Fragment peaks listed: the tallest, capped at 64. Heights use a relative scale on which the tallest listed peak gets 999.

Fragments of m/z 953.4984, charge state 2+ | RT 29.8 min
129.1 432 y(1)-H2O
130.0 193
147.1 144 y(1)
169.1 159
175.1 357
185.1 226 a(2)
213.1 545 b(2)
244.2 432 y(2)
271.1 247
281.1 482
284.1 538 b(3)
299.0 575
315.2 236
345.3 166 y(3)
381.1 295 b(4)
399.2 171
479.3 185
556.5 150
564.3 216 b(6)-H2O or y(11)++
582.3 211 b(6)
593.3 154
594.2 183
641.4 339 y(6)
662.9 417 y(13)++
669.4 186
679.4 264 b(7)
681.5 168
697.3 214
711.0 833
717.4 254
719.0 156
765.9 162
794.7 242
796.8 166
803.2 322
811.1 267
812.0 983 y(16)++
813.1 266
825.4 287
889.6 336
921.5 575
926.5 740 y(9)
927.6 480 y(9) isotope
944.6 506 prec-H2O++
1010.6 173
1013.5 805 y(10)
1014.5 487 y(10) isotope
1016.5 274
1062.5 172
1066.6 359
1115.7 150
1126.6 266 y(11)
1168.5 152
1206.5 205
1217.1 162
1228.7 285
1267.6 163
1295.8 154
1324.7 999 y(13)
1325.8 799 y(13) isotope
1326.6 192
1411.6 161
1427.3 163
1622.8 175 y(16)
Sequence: [Formyl]-SPAPSNPTLSPSTPAKTPK
How sure: fairly confident, 85%
Mods: formylation on the N-terminus
Elemental formula: C83H136N22O29
Error: -1.1 ppm
Share of listed intensity explained: 50%
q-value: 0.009
Source protein: Myb-binding protein 1A (Mybbp1a, Q7TPV4)
Position in protein: 1244-1262
Observed mass: 1904.982 Da
Order not shown by the fragments: S1-P2, S5-N6, P11-T13, P14-K16

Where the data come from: Proteins were subjected to digestion with trypsin. The measurements used Orbitrap Fusion as the mass spectrometer and HCD for fragmentation. The fragment scans are low resolution (about ±0.5 m/z).